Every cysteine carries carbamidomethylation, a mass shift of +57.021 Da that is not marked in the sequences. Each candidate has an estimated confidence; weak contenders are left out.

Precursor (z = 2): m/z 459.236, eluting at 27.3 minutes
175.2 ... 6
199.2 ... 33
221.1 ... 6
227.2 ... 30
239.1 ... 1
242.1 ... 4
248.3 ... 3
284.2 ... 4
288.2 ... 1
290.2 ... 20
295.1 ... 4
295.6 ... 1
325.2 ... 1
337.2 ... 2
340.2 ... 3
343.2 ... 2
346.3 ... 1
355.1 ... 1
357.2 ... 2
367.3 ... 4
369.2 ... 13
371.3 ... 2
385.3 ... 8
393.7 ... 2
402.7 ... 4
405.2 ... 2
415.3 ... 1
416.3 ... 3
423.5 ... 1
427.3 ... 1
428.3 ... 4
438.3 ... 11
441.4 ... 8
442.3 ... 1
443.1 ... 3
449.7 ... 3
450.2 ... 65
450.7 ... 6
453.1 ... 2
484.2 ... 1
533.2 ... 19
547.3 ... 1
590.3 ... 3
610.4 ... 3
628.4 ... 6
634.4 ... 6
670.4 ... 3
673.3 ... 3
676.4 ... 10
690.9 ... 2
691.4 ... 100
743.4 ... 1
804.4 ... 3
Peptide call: LLGTAGDDR
Confidence in the match: 0.99
Lower-ranked matches: none
PTMs: none
Chemical formula: C37H64N12O15
Matched intensity: 76%
Backbone bonds with an ion: 7 of 8
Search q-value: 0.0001
Taxon: Prymnesium parvum
Precursor neutral mass: 916.457 Da
Peaks accounted for: y1+ = 175.2; a2+ = 199.2; b2+ = 227.2; b3+ = 284.2; y2+ = 290.2; b4-H2O+ = 367.3; b4+ = 385.3; y8++ = 402.7; y3+ = 405.2; b5-H2O+ = 438.3; p-H2O++ = 450.2; y5+ = 533.2; b7-H2O+ = 610.4; b7+ = 628.4; y6+ = 634.4; y7-H2O+ = 673.3; y7+ = 691.4; b8+ = 743.4; y8+ = 804.4

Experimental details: Sample species: Prymnesium parvum. The sample: strain: 12B1; material: lyophilized cell pellet; extract: tryptic peptides (urea/SDS lysate). Cleaved with trypsin. Instrument = Orbitrap Fusion; fragmentation = CID. Fragment masses are of low resolution, good to about 0.5 m/z.